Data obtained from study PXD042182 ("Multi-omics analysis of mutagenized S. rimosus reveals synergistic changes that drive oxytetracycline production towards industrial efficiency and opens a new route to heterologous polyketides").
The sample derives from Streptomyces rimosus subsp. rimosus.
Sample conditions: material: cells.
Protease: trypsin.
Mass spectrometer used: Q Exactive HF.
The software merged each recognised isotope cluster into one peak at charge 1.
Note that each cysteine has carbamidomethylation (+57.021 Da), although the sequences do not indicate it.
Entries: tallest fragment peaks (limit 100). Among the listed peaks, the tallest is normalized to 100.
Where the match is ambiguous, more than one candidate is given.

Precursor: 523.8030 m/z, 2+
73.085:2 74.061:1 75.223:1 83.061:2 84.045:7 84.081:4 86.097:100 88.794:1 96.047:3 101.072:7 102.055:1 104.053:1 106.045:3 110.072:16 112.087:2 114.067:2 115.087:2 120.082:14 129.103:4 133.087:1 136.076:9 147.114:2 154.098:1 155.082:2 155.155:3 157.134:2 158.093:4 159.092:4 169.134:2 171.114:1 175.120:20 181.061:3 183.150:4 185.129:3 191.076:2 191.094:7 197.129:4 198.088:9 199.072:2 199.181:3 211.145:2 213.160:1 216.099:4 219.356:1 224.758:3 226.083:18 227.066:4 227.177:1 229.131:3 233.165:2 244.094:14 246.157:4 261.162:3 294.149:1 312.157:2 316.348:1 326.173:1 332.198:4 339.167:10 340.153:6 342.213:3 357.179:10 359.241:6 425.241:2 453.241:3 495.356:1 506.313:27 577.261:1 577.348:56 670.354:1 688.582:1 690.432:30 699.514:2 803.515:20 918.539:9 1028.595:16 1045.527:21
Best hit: QDLLAFLAR
Match probability: 99%
Elemental formula: C48H79N13O13; Precursor mass error: -0.6 ppm; Matched intensity: 72%; Cleavages seen: 8 of 8; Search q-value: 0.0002; From protein: Cystathionine beta-synthase (cbs, A0ABY3Z5W8); Location: 513-521; Protein's organism: Streptomyces rimosus; Observed mass: 1045.591 Da
Identified fragments: 84.045: imm. Q-NH3, 86.097: imm. L/I, 101.072: a1+, 112.087: imm. R-NH3, 120.082: imm. F, 157.134: LA-CO internal, 158.093: y1-NH3+, 175.120: y1+, 185.129: LA internal, 199.181: LL-CO internal, 216.099: a2+, 226.083: b2-H2O+, 227.066: b2-NH3+, 227.177: LL internal, 229.131: y2-NH3+, 233.165: FL-CO internal, 244.094: b2+, 246.157: y2+, 261.162: FL internal, 332.198: LAF internal, 339.167: b3-H2O+, 340.153: b3-NH3+, 342.213: y3-NH3+, 357.179: b3+, 359.241: y3+, 453.241: b4-NH3+, 506.313: y4+, 577.348: y5+, 670.354: b6-H2O+, 690.432: y6+, 803.515: y7+, 918.539: y8+